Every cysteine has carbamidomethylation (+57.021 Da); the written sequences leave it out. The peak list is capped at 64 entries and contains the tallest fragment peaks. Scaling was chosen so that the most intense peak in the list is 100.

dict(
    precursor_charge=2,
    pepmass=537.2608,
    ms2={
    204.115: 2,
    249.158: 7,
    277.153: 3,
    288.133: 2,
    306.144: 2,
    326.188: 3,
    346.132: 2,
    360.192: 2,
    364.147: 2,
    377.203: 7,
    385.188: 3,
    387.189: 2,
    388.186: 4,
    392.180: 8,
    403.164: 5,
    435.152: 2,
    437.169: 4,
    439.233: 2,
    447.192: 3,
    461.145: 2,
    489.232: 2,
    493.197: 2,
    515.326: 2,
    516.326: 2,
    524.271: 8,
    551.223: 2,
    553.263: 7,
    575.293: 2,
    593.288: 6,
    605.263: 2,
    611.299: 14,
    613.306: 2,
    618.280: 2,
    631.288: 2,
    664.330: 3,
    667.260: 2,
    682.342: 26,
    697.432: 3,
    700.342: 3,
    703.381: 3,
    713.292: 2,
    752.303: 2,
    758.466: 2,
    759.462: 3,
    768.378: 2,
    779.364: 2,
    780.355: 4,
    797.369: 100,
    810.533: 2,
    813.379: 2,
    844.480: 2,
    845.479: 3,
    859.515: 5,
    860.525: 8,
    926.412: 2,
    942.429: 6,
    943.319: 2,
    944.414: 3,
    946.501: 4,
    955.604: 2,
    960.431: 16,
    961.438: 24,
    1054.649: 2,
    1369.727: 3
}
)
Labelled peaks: 377.203 [y3 +ETK]; 524.271 [y4 +F]; 611.299 [y5 +S]; 682.342 [y6 +A]; 797.369 [y7 +D]; 960.431 [y8 +Y]; 277.153 [b2 +LY]; 392.180 [b3 +D]; 593.288 [y5-H2O]; 664.330 [y6-H2O]; 779.364 [y7-H2O]; 780.355 [y7-NH3]; 942.429 [y8-H2O]; 249.158 [a2]; 288.133 [int. ASF-H2O]; 306.144 [int. ASF]; 364.147 [int. SFE]; 437.169 [int. YDAS]
Candidates:
#1 LYDASFETK	confident
Modifications: none
Calculated monoisotopic mass: 1072.5077 Da
Precursor mass error: -0.6 ppm
Taxon: Homo sapiens
Termini: one end was not made by the enzyme
Order not shown by the fragments: E7-K9

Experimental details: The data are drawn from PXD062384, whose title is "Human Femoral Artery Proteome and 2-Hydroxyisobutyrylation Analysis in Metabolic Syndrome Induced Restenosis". Source species: Homo sapiens. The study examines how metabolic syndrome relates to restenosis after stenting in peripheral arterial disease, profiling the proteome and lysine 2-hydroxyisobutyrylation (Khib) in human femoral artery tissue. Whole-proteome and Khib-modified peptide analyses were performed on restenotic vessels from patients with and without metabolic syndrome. Proteolysis was carried out with trypsin. For these measurements the instrument was timsTOF Pro. Processing: isotope clusters collapsed and converted to charge 1; other peaks left as measured.